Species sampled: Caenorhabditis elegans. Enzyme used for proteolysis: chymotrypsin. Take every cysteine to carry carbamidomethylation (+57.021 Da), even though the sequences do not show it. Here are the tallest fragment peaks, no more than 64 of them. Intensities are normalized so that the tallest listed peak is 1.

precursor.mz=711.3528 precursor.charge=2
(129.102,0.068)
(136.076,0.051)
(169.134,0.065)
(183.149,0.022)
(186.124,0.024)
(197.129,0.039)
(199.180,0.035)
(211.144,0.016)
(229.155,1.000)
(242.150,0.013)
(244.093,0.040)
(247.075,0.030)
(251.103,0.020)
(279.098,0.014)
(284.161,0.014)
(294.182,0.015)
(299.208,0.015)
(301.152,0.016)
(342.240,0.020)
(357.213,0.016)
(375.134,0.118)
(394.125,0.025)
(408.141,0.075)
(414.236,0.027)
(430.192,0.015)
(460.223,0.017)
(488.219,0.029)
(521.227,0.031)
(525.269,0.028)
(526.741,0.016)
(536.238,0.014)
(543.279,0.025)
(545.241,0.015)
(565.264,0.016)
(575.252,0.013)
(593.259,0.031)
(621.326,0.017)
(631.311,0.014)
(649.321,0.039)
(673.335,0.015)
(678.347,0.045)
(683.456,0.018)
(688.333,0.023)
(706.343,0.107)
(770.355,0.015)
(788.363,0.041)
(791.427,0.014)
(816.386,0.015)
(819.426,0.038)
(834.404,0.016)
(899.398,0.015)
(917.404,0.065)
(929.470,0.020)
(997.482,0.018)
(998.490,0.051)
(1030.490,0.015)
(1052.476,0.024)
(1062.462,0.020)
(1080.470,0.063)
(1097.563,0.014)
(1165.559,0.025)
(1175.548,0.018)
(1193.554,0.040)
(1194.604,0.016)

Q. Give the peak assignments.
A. [(229.155, "y2 +PL"), (342.240, "y3 +L"), (247.075, "b2 +MD"), (375.134, "b3 +Q"), (488.219, "b4 +L"), (545.241, "b5 +G"), (673.335, "b6 +K"), (788.363, "b7 +D"), (917.404, "b8 +E"), (1080.470, "b9 +Y"), (1193.554, "b10 +L"), (211.144, "y2-18"), (770.355, "b7-18"), (899.398, "b8-18"), (1062.462, "b9-18"), (1175.548, "b10-18"), (460.223, "a4"), (1052.476, "a9"), (1165.559, "a10"), (186.124, "internal GK"), (242.150, "internal QL"), (244.093, "internal DQ"), (299.208, "internal LGK"), (301.152, "internal GKD"), (408.141, "internal DEY"), (414.236, "internal LGKD"), (430.192, "internal GKDE"), (521.227, "internal DEYL"), (536.238, "internal KDEY"), (136.076, "immonium Y")]

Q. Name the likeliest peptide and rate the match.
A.
1. MDQLGKDEYLPL: very high

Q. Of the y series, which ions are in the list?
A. y2 and y3.

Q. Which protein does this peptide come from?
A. Cyclin-dependent kinase 1 (cdk-1, P34556), residues 109 to 120.

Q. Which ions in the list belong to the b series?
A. b2, b3, b4, b5, b6, b7, b8, b9 and b10.